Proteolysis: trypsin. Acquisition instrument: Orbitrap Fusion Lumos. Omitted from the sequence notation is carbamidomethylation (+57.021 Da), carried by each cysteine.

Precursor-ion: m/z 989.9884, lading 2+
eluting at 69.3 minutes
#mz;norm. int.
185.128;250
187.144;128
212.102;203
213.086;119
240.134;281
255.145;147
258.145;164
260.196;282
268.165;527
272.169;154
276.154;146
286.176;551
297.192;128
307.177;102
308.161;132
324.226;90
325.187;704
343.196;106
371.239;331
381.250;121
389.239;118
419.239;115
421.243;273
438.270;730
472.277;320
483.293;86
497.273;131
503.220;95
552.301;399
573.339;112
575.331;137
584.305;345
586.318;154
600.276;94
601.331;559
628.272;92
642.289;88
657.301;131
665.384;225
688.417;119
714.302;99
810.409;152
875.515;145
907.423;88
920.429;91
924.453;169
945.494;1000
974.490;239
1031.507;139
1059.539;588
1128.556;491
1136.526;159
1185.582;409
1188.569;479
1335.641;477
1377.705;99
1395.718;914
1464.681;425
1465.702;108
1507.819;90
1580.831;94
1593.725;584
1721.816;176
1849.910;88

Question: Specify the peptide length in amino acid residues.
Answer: Residues: 16.

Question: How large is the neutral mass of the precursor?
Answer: Result 1977.962 Da; calc: (m/z − 1.00728) × 2.

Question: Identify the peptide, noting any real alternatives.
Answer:
- KEKEEFENPCLGVFPR (99%)

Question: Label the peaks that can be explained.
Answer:
y2+	272.169
y3+	419.239
y5+	575.331
y6+	688.417
y8+	945.494
y9+	1059.539
y10+	1188.569
y11+	1335.641
y12+	1464.681
y13+	1593.725
y14+	1721.816
b2+	258.145
b7+	920.429
y2-NH3+	255.145
b2-H2O+	240.134
b4-H2O+	497.273
Another precursor seems to contribute: LATIGKPLGPGPGAYNPDLK (2+), giving b2+ 185.128, y2+ 260.196, b3+ 286.176, y4+ 472.277, y5+ 586.318, y9+ 974.490, y10+ 1031.507, y11+ 1128.556, y12+ 1185.582, y14+ 1395.718, b16+ 1507.819, y16+ 1580.831